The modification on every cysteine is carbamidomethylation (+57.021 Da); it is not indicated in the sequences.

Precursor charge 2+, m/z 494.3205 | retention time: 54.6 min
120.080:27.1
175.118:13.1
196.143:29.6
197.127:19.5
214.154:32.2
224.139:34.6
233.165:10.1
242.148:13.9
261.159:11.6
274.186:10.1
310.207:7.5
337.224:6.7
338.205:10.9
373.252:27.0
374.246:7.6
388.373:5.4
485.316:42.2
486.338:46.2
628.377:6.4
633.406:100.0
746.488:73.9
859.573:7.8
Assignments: y1 +R 175.12 | y2 +V 274.19 | y3 +V 373.25 | y4 +L 486.34 | y5 +F 633.41 | y6 +I 746.49 | y7 +L 859.57 | b2 +QL 242.15 | b2-H2O 224.14 | b3-H2O 337.22 | b3-NH3 338.21 | a2 214.15 | precursor-H2O++ 485.32 | internal-IF-CO 233.17 | internal-IF 261.16 | immonium F 120.08
Interpretation: QLIFLVVR [very high]
Mods: none; Cleavages seen: 7 of 7; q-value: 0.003; From protein: Guanyl-specific ribonuclease pgl-3 (pgl-3, G5EBV6); Peptide ends: one end was not made by the enzyme; Residues whose order the peaks leave open: none

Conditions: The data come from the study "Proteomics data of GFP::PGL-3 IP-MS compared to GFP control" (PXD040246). The origin of the sample is Caenorhabditis elegans. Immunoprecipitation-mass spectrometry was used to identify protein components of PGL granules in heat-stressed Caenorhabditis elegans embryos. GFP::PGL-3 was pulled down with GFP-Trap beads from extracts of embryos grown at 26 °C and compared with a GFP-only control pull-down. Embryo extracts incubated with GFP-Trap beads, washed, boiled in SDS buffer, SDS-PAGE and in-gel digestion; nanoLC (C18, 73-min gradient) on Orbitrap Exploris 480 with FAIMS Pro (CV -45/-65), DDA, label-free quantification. Conditions of this sample: material: embryos; treatment: heat stress (26 °C); extract: GFP-Trap immunoprecipitation. Digestion of the proteins employed trypsin. Acquisition: HCD on Orbitrap Exploris 480.